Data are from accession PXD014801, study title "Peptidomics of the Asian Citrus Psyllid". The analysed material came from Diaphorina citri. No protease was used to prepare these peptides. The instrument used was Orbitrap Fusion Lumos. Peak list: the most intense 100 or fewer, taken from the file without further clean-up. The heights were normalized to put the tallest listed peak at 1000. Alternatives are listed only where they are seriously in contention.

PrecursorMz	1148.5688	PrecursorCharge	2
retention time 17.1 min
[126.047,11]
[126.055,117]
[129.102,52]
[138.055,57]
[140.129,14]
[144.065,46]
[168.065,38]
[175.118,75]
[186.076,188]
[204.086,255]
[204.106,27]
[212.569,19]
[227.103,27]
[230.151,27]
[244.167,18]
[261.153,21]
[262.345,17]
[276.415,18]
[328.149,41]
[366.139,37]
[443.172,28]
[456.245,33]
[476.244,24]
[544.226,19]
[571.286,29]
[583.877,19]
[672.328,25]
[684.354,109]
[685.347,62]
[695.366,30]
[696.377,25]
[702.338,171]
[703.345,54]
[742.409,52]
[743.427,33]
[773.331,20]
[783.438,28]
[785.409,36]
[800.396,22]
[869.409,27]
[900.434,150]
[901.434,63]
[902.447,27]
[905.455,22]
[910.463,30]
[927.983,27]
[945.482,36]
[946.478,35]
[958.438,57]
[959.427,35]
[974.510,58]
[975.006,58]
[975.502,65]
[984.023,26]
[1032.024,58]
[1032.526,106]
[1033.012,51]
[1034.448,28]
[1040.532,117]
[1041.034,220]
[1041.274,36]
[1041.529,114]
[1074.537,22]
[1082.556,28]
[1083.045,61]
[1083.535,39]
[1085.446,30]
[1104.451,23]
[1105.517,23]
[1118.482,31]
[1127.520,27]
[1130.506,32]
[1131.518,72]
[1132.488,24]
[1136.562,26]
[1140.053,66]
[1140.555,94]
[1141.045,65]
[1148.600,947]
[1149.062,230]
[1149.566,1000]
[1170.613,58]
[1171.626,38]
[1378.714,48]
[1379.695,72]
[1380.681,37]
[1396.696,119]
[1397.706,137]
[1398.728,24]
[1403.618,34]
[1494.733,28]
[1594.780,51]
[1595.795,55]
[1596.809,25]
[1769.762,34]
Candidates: {"TDPETKIDPEPKKDPETNKN": 0.99}
PTMs: none; Chemical formula: C97H158N26O38; Precursor mass error: +0.0 ppm; Share of listed intensity explained: 33%; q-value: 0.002; Measured neutral mass: 2295.123 Da; Order not fixed by the main ion series: T1-D2, P3-E4, P9-E10, P11-K12, K13-D14, P15-E16, T17-N18
Ion assignments:
- 261.153: y(2)
- 328.149: internal PET
- 443.172: b(4)
- 456.245: internal PETK
- 476.244: y(4)
- 544.226: b(5)
- 672.328: b(6)
- 684.354: internal PETKID
- 702.338: y(6)
- 703.345: y(6) isotope
- 785.409: b(7)
- 900.434: b(8)
- 901.434: b(8) isotope
- 945.482: y(8)
- 946.478: y(8) isotope
- 1032.024: y(18)-NH3 2+
- 1032.526: y(18)-NH3 2+ isotope
- 1040.532: y(18) 2+
- 1041.034: y(18) 2+ isotope
- 1041.529: y(18) 2+ 2nd isotope
- 1082.556: b(19) 2+
- 1140.053: precursor-NH3 2+
- 1140.555: precursor-NH3 2+ isotope
- 1170.613: y(10)
- 1171.626: y(10) isotope
- 1378.714: y(12)-H2O
- 1379.695: y(12)-NH3
- 1396.696: y(12)
- 1397.706: y(12) isotope
- 1494.733: y(13)-NH3
- 1594.780: b(14)
- 1595.795: b(14) isotope
- 1596.809: b(14) 2nd isotope